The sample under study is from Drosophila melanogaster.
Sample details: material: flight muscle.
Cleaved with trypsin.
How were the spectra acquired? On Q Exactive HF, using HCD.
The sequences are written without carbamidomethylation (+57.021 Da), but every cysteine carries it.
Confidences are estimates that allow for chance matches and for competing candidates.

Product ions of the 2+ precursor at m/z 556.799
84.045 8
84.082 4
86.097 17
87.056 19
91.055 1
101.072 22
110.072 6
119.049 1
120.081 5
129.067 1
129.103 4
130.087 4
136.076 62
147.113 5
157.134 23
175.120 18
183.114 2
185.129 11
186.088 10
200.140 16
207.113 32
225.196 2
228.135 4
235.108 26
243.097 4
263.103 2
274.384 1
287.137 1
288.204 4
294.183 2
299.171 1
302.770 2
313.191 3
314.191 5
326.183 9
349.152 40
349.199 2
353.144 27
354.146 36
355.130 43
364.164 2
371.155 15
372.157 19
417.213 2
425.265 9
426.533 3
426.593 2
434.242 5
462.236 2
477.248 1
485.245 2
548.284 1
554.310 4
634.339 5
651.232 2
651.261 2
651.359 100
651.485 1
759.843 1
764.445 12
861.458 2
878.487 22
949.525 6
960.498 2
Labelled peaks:
175.120,y1 +R
288.204,y2 +I
425.265,y3 +H
554.310,y4 +E
651.359,y5 +P
326.183,y5²⁺
764.445,y6 +L
878.487,y7 +N
949.525,y8 +A
235.108,b2 +YA
349.152,b3 +N
462.236,b4 +L
634.339,y5-NH3
861.458,y7-NH3
207.113,a2
434.242,a4
548.284,prec-NH3²⁺
186.088,internal-AN
200.140,internal-NL-CO
228.135,internal-NL
299.171,internal-ANL
364.164,internal-PEH
477.248,internal-LPEH
84.045,imm. E-H2O
86.097,imm. L/I
87.056,imm. N
110.072,imm. H
136.076,imm. Y
Proposed sequence: YANLPEHIR
Conf.: secure
Matched intensity: 63%
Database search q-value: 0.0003
Protein's organism: Drosophila melanogaster
Precursor neutral mass: 1111.583 Da
Peptide ends: one end was not made by the enzyme
Residues whose order the peaks leave open: none